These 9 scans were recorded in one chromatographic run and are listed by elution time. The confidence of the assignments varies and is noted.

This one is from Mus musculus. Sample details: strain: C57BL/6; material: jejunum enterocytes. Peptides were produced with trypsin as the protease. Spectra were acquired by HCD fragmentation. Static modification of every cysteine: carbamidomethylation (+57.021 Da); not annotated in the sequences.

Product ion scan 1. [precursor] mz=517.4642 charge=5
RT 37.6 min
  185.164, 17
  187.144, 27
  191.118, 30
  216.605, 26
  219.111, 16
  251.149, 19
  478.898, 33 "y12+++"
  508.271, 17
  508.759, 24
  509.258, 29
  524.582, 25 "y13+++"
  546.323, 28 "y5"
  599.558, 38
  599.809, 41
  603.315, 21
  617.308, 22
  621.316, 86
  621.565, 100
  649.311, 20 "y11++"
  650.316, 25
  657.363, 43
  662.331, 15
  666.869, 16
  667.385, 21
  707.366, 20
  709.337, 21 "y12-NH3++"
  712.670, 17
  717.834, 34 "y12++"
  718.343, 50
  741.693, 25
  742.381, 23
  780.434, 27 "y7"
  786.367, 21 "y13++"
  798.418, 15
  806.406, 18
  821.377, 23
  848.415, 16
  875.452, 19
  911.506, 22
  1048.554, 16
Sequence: TSNRPLMVIHHLDECPHSQALK (confidence 60%)

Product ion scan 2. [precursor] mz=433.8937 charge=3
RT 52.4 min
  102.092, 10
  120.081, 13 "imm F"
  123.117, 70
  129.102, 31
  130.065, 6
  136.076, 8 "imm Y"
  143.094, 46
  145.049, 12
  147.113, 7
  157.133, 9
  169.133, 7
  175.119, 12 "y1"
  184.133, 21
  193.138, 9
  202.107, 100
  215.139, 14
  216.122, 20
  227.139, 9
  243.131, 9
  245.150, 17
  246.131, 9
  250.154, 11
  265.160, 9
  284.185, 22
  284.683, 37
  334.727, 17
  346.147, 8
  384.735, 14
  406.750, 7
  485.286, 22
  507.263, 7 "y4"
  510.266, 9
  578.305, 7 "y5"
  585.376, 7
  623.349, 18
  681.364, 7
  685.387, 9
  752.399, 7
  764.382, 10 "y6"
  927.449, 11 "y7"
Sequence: IMKYWANFAR (confidence 90%)
Modifications: none | Chemical formula: C62H90N16O13S | Order not shown by the fragments: I1-K3, N7-A9

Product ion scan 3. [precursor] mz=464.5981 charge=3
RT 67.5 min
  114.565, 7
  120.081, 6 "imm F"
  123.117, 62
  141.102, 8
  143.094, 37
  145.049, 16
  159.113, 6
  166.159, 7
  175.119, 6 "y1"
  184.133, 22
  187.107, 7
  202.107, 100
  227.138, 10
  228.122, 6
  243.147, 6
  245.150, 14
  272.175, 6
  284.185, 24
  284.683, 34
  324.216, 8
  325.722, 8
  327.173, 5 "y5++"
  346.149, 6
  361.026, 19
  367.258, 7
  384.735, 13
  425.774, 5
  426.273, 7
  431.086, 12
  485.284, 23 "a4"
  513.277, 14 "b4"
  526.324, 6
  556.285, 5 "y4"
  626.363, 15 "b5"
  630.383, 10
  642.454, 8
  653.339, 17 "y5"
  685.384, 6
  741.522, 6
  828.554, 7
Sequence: QRLDLLPFYAR (confidence 90%)
Modifications: none | Chemical formula: C65H102N18O16 | Order not shown by the fragments: Q1-D4, F8-A10

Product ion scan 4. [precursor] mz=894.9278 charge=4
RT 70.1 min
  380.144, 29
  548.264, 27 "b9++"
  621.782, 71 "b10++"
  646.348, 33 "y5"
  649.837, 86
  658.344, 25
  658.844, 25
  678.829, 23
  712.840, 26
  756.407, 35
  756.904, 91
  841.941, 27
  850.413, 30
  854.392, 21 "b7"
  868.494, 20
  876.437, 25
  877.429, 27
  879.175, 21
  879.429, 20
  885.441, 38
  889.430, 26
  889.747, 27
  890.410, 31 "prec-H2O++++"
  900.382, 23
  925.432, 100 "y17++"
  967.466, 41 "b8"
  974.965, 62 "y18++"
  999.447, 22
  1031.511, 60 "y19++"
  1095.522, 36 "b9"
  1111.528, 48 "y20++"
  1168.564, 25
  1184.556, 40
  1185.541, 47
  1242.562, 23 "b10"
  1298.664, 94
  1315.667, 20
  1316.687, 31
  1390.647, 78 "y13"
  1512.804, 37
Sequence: DVM(ox)QNHLLQM(ox)LCLVAMEKPATTGSDDVRDEK (confidence 90%)
Modifications: oxidation on M3 and oxidation on M10 | Chemical formula: C147H246N42O53S4 | Order not shown by the fragments: D1-L7, A15-K18, P19-D26, V27-K31

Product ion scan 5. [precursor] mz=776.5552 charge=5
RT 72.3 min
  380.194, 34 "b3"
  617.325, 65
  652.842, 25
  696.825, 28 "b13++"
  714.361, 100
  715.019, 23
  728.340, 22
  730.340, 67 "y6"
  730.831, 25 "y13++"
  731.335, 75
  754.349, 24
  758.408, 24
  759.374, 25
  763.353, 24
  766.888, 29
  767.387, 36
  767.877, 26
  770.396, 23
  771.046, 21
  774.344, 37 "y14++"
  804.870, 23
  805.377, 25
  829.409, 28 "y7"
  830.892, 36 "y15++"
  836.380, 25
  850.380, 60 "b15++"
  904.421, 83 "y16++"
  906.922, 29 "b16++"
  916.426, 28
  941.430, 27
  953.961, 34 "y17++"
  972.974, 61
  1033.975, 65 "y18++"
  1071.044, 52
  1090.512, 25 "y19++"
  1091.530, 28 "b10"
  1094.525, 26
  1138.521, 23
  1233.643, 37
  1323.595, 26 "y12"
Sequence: IHEVSTSSHIDADCFICVFLSHGEGNHVYAYDAK (confidence 90%)
Modifications: only the fixed ones | Chemical formula: C170H248N46O55S2 | Order not shown by the fragments: I1-E3, V4-I10, D11-D13, C14-F15, G23-H27, Y29-K34

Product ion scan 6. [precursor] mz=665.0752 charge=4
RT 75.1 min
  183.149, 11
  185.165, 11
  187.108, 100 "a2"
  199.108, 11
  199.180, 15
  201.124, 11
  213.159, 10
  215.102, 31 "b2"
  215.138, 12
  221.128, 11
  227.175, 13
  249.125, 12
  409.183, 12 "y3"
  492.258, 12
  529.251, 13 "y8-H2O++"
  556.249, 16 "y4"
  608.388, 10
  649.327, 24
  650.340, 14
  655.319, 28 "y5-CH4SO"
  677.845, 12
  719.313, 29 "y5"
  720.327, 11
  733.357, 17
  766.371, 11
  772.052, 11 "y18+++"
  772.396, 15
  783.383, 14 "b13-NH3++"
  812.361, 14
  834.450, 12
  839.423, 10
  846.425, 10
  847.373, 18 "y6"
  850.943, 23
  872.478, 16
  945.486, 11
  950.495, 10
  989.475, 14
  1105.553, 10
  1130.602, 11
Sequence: DVEPPEHFILKNYDIQYFSM(ox)R (confidence 90%)
Modifications: oxidation on M20 | Chemical formula: C122H177N29O36S | Order not shown by the fragments: D1-V2, P4-I15, S19-R21

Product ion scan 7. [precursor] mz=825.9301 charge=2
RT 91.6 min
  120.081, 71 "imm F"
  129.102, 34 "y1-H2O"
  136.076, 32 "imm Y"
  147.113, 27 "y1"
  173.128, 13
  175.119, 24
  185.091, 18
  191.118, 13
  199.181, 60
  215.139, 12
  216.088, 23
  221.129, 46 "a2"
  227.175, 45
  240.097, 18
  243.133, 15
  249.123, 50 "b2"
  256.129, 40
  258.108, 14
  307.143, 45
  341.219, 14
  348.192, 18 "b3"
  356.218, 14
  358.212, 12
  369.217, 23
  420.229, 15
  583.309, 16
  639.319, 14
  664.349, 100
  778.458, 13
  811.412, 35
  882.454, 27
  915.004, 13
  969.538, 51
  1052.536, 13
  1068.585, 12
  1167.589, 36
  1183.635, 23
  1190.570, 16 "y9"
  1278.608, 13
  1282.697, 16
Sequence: TFVIDYYFEVVQK (confidence 90%)
Modifications: none | Chemical formula: C81H115N15O22 | Order not shown by the fragments: T1-F2, D5-Q12

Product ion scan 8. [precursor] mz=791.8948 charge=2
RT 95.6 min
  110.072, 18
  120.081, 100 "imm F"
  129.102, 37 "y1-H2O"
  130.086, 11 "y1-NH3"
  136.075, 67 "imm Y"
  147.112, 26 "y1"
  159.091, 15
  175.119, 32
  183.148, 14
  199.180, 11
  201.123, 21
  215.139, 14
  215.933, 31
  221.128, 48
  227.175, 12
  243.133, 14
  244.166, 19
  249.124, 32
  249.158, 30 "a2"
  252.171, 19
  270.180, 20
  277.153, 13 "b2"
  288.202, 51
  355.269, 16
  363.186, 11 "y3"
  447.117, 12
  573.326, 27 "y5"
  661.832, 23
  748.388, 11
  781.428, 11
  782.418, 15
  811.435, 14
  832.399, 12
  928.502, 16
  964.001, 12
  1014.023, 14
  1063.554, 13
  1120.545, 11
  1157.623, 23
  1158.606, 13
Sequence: YIEFFYFPISEK (confidence 90%)
Modifications: none | Chemical formula: C81H107N13O20 | Order not shown by the fragments: Y1-I2, E3-F7, P8-I9, S10-E11

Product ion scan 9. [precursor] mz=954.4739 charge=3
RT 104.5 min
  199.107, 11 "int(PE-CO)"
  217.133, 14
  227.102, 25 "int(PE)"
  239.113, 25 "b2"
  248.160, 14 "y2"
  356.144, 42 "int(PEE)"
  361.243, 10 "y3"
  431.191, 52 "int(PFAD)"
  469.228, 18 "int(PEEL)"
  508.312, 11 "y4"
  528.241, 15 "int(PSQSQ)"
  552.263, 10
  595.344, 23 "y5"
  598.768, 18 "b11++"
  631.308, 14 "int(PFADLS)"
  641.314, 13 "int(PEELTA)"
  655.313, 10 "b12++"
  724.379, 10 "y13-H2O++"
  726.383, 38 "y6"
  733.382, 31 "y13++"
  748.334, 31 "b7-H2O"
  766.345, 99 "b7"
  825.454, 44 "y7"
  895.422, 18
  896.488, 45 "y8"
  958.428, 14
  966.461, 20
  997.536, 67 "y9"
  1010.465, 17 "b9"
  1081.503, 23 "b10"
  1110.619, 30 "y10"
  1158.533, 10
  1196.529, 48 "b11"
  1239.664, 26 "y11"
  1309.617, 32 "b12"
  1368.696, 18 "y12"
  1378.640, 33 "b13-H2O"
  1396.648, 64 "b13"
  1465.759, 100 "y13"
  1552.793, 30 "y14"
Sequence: THPSQSQPFADLSPEELTAVMSFLTK (confidence 99%)
Modifications: none | Chemical formula: C127H197N31O42S | Order not shown by the fragments: T1-H2, P3-Q7, P8-F9, T25-K26